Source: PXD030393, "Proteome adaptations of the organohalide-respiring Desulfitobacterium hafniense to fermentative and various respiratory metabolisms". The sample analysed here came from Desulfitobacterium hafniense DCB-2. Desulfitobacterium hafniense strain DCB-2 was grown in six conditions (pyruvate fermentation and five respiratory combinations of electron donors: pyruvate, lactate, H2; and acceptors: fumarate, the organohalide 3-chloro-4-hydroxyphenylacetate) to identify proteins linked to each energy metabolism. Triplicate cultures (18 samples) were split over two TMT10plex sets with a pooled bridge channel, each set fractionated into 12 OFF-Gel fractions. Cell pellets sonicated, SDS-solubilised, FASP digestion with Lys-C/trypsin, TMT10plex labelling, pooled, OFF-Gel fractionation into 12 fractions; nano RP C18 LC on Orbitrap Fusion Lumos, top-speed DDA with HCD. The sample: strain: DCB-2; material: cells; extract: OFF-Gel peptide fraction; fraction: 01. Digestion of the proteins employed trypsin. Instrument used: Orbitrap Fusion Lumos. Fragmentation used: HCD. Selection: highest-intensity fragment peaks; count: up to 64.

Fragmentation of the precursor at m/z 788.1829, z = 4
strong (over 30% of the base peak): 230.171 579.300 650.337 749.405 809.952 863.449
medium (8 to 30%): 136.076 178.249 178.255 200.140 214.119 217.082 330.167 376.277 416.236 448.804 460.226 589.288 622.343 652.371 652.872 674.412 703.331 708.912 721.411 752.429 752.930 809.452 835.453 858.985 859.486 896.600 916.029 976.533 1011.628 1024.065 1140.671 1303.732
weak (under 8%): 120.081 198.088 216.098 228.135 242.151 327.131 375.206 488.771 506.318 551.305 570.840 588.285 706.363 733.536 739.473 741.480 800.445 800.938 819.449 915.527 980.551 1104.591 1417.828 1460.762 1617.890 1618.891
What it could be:
1. [TMT6plex]-ADYAVNIQSELVNSLYEDYK[TMT6plex]K[TMT6plex] | 99%
Modified residues: a TMT 6/10/11-plex tag on the N-terminus, a TMT 6/10/11-plex tag on K20 and a TMT 6/10/11-plex tag on K21; Bonds covered: 18 of 20; Protein: Outer membrane efflux protein (Dhaf_4480, B8FWI3); Position in protein: 127-147; Stretches of unproven order: A1-D2, S9-E10
Labelled peaks: b6 at 863.449, b4 at 650.337, b5 at 749.405, intact tag at 230.171, b3 at 579.300, y9++ 13C at 809.952, y3++ at 448.804, b7 at 976.533, b2 at 416.236, y10++ 13C at 859.486, y9++ at 809.452, y6++ 13C at 652.872, y6++ at 652.371, y1 at 376.277, y8++ 13C at 752.930, y6 at 1303.732, y10++ at 858.985, y3 at 896.600, internal SE at 217.082, internal VN at 214.119, y8++ at 752.429, a6 at 835.453, internal NI-CO at 200.140, y5 at 1140.671, y11++ 13C at 916.029, y7++ at 708.912, Imm-Y at 136.076, internal SEL at 330.167, y4 at 1011.628, a5 at 721.411, a4 at 622.343, internal NI at 228.135, y9-NH3++ at 800.938, y9 13C at 1618.891, y11++ at 915.527, internal QS-H2O at 198.088, y4++ at 506.318, b8 at 1104.591, y5++ at 570.840, internal IQ at 242.151, y9 at 1617.890, internal QS at 216.098, y2 at 733.536, a3 at 551.305, y9-H2O++ at 800.445